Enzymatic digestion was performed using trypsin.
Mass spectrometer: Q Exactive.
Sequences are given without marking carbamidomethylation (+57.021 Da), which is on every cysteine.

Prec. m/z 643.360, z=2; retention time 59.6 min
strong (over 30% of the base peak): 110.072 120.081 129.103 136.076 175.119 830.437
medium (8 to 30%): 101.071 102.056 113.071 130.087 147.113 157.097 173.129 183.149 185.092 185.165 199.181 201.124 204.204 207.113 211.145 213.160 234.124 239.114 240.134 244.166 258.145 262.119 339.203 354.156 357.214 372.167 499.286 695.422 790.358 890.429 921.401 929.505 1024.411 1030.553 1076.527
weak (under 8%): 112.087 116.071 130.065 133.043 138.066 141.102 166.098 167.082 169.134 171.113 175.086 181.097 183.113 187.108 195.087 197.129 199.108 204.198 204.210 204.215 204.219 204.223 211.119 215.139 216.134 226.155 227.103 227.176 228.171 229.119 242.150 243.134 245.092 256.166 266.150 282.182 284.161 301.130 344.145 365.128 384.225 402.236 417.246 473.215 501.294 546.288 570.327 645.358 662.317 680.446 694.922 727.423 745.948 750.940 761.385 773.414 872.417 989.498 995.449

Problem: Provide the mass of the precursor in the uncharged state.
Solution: Evaluating 2 × (m/z − 1.00728) gives 1284.705 Da.

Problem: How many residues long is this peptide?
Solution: It has 12 residues.

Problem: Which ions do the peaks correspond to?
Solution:
175.119  y_1 +R
417.246  y_3 +LE
546.288  y_4 +E
645.358  y_5 +V
773.414  y_6 +Q
830.437  y_7 +G
929.505  y_8 +V
1030.553  y_9 +T
157.097  b_2 +VG
256.166  b_3 +V
357.214  b_4 +T
339.203  b_4-H2O
129.103  a_2
228.171  a_3
240.134  int. GVT-H2O
258.145  int. GVT
384.225  int. VGQV
101.071  imm(Q)
102.056  imm(E)
112.087  imm(R-NH3)

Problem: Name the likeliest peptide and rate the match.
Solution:
1. VGVTVGQVELER: 0.99
Further peaks fit a co-eluting peptide: LPSVEVMEGTPK, 2+, precursor 643.84. Ions: y_1 147.113, b_2 211.145, y_2 244.166, y_4 402.236, y_6 662.317, y_7 761.385, y_8 890.429, y_9 989.498, y_10 1076.527